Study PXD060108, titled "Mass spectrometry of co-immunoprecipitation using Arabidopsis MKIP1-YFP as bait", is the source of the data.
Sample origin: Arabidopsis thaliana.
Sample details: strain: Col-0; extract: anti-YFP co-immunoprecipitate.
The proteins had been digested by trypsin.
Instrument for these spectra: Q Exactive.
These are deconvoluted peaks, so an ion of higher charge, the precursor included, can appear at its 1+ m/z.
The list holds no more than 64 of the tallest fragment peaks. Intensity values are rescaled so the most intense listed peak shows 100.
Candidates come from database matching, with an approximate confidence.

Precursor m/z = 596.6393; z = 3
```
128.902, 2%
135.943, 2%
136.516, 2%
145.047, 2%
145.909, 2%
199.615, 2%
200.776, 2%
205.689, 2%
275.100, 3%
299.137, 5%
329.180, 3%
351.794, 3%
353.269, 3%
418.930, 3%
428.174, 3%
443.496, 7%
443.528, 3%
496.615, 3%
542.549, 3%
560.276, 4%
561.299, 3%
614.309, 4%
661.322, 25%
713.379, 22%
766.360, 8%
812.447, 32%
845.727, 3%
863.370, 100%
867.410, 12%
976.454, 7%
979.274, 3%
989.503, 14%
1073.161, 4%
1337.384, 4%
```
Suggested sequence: KAEPSTVVLPSNESSDK
Confidence: highly likely, 90%
Modifications: none
Formula: C75H126N20O30
Calculated mass: 1786.8949 Da
Mass error: +0.7 ppm
Share of listed intensity explained: 57%
Ion assignments:
- 863.370: y8
- 976.454: y9
- 329.180: b3
- 614.309: b6
- 713.379: b7
- 812.447: b8
- 428.174: int. PSNE